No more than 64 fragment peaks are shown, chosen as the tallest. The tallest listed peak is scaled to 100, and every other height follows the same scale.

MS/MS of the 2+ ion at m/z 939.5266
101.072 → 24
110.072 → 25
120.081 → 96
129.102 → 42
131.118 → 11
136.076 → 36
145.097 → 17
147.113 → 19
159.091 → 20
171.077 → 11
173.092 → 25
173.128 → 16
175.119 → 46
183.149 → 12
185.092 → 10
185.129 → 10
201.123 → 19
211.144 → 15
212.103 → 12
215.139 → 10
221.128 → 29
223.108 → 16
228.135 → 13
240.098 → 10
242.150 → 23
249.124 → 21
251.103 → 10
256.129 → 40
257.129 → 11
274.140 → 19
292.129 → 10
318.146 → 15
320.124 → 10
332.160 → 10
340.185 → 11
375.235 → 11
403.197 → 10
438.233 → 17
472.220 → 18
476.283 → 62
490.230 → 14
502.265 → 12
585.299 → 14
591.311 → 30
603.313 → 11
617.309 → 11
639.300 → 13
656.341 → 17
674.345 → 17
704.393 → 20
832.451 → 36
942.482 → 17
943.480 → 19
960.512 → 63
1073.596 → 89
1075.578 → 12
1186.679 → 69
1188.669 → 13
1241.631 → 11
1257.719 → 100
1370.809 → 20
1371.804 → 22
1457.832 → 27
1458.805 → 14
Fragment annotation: 101.072 = immonium Q, 120.081 = immonium F, 145.097 = a2, 173.092 = b2, 173.128 = internal SI-CO, 175.119 = y1, 185.129 = internal IA, 201.123 = internal SI, 221.128 = internal TF-CO, 242.150 = internal LQ, 249.124 = internal TF, 256.129 = b3-H2O, 274.140 = b3, 375.235 = y3, 403.197 = b4-H2O, 476.283 = y4, 490.230 = b5-H2O, 591.311 = y5, 603.313 = b6-H2O, 674.345 = b7-H2O, 704.393 = y6, 832.451 = y7, 943.480 = y8-NH3, 960.512 = y8, 1073.596 = y9, 1186.679 = y10, 1257.719 = y11, 1370.809 = y12, 1371.804 = y12 13C, 1457.832 = y13
Peptide call: TATFSIAILQQIDTSIR
Assignment confidence: almost certain
Precursor mass error: +6.8 ppm; Order not fixed by the main ion series: T1-A2, S15-I16

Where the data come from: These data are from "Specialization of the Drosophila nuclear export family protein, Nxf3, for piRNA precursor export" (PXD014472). Sample source (organism): Drosophila melanogaster. Digestion enzyme: trypsin. How were the spectra acquired? On Q Exactive HF, using HCD.